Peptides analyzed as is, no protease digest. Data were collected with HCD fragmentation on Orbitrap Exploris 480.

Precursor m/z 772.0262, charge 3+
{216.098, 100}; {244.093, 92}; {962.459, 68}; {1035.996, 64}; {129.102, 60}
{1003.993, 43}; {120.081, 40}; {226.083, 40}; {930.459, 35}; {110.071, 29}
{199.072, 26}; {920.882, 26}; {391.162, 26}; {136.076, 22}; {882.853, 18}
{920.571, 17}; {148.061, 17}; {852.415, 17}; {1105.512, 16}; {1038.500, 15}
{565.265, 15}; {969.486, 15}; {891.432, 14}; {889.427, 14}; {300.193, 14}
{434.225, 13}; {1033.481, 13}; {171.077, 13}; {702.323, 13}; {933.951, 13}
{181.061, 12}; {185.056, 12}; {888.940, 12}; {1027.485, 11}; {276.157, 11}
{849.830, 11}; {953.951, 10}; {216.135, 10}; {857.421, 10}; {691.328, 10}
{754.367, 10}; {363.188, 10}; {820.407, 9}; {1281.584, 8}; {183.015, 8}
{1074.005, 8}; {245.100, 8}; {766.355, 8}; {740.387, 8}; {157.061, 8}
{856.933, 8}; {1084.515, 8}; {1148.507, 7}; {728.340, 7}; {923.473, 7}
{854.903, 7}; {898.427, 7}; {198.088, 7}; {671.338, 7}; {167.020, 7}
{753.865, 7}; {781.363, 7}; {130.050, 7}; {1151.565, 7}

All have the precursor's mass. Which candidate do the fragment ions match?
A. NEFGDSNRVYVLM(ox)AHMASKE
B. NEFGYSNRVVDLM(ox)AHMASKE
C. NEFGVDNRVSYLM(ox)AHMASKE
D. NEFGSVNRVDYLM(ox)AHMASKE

Chosen: B (NEFGYSNRVVDLM(ox)AHMASKE).

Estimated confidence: confident, 99%
Peak annotations: a2 at 216.098, b2 at 244.093, y17++ at 962.459, y18++ at 1035.996, y18-CH4SO++ at 1003.993, imm. F at 120.081, b2-H2O at 226.083, y17-CH4SO++ at 930.459, imm. H at 110.071, b3 at 391.162, imm. Y at 136.076, y1 at 148.061, y15++ at 852.415, y5 at 565.265, y9-CH4SO at 969.486, y4 at 434.225, y9 at 1033.481, y6 at 702.323, y16++ at 933.951, y18-NH3++ at 1027.485, y2 at 276.157, y17-NH3++ at 953.951, SK internal at 216.135, y3 at 363.188, b11 at 1281.584, p-NH3+++ at 766.355, y10-CH4SO at 1084.515, y10 at 1148.507, y1-H2O at 130.050